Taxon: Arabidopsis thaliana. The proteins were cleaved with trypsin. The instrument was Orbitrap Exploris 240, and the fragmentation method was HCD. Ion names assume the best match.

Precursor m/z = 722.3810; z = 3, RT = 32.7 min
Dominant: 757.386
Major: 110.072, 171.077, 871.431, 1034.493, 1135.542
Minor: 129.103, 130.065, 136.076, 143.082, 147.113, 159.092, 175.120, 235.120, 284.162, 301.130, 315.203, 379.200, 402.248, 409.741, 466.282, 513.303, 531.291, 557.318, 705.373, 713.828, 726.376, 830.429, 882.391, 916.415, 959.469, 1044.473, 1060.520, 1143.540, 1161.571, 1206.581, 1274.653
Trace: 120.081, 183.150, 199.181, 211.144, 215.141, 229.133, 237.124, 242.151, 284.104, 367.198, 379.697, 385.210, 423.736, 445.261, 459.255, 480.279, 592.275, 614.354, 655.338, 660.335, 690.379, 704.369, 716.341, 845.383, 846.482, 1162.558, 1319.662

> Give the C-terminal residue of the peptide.
Arginine (R)

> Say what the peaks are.
757.386 (y(7)), 110.072 (imm(H)), 871.431 (y(8)), 1034.493 (y(9)), 1135.542 (y(10)), 1206.581 (y(11)), 379.200 (y(7)(2+)), 136.076 (imm(Y)), 235.120 (b(2)), 175.120 (y(1)), 402.248 (y(4)), 531.291 (y(5)), 557.318 (b(10)-H2O(2+)), 423.736 (b(7)(2+)), 211.144 (internal PL), 367.198 (b(6)(2+)), 660.335 (y(6)), 480.279 (b(8)(2+)), 1319.662 (y(12)), 183.150 (internal PL-CO)

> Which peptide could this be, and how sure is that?
HPC(+57.02)KPLLIATYNPEEGAVR [confident]

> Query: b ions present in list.
b2, b6, b7 and b8.

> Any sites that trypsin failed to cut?
Zero.